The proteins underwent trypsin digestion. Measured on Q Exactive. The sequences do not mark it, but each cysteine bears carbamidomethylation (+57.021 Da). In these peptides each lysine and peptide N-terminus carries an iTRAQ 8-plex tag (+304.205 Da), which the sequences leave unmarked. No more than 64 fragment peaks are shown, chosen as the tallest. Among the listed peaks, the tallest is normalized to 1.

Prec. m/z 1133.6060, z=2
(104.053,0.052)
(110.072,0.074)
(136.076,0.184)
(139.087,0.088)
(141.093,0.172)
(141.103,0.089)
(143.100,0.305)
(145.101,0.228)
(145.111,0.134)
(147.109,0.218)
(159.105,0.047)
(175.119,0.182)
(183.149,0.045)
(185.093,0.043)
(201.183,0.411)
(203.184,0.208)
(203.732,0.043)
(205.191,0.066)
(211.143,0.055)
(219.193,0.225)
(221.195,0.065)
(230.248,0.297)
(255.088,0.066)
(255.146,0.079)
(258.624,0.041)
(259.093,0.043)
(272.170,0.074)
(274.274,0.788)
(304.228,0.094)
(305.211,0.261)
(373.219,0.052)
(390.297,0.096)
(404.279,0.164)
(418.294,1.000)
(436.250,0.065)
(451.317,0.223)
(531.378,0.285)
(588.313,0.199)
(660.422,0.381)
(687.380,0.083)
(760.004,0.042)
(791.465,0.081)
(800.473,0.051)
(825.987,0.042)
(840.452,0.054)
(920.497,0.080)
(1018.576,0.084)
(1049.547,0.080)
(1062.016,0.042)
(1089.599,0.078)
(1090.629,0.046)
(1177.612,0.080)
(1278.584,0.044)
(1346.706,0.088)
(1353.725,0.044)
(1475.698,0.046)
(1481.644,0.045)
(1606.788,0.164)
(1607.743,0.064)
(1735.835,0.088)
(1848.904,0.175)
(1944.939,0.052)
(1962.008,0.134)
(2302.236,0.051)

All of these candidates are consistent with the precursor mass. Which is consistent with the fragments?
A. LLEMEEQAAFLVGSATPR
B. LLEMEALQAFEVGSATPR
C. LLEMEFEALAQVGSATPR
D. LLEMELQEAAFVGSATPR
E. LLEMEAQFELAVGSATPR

Option A, LLEMEEQAAFLVGSATPR. Matched b and y ions per candidate: 19 for A, 14 for B, 14 for C, 14 for D and 15 for E.

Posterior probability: 99%
Annotated peaks:
  104.053 imm. M
  175.119 y(1)
  255.146 y(2)-NH3
  272.170 y(2)
  305.211 intact tag
  373.219 y(3)
  390.297 a(1)
  418.294 b(1)
  531.378 b(2)
  588.313 y(6)
  660.422 b(3)
  687.380 y(7)
  791.465 b(4)
  800.473 y(8)
  920.497 b(5)
  1018.576 y(10)
  1049.547 b(6)
  1089.599 y(11)
  1177.612 b(7)
  1346.706 y(13)
  1606.788 y(15)
  1735.835 y(16)
  1848.904 y(17)